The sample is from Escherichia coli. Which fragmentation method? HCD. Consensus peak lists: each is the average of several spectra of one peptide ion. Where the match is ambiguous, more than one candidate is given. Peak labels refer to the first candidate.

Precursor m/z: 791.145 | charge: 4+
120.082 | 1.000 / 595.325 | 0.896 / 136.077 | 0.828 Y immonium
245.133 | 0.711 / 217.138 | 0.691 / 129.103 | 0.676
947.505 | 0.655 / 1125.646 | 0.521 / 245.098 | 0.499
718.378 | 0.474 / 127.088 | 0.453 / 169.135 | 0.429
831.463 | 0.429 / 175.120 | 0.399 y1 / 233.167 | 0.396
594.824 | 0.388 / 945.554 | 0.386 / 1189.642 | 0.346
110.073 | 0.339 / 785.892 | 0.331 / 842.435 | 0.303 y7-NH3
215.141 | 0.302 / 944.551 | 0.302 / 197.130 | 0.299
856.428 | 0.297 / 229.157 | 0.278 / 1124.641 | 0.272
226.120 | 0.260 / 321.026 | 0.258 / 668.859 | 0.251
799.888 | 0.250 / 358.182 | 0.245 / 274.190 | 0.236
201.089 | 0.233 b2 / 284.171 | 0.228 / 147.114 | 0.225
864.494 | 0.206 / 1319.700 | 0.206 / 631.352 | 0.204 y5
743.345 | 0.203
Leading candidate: AEAAELEVDELKSQLADYQQALDVQQTR
Reliability: 0.60